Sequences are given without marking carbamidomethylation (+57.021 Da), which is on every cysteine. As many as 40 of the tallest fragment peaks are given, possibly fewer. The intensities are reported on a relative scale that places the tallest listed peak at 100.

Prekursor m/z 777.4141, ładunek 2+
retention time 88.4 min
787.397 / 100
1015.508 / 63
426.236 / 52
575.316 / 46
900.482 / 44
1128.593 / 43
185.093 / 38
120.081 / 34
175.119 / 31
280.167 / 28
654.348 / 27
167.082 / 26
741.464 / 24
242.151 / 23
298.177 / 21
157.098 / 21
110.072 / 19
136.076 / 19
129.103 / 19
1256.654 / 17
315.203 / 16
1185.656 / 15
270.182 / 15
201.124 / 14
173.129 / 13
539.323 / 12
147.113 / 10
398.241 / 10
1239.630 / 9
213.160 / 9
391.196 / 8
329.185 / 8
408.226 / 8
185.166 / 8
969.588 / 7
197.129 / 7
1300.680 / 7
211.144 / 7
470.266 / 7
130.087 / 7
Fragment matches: 175.119 (y1) | 391.196 (y3) | 575.316 (y5) | 787.397 (y7) | 900.482 (y8) | 1015.508 (y9) | 1128.593 (y10) | 1256.654 (y11) | 185.093 (b2) | 298.177 (b3) | 426.236 (b4) | 539.323 (b5) | 654.348 (b6) | 1239.630 (y11-NH3) | 167.082 (b2-H2O) | 280.167 (b3-H2O) | 408.226 (b4-H2O) | 157.098 (a2) | 270.182 (a3) | 398.241 (a4) | 173.129 (int SL-CO) | 201.124 (int SL) | 211.144 (int IP) | 242.151 (int LQ) | 329.185 (int SLQ) | 470.266 (int LQID)
What it could be:
1) PSLQIDIPDALSER	0.99
PTMs: none; Molecular formula: C67H112N18O24; Monoisotopic mass: 1552.8097 Da; Precursor mass error: +2.5 ppm; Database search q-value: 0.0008; Protein's organism: Homo sapiens; Neutral mass: 1552.814 Da; Peptide ends: one end was not made by the enzyme; Order not shown by the fragments: P1-S2, P8-D9, A10-L11, S12-E13

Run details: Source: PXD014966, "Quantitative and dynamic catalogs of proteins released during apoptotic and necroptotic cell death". Sample organism: Homo sapiens. Recorded for this sample: time: 3 h; method: label-free. Digested with trypsin. Method used for fragmentation: HCD.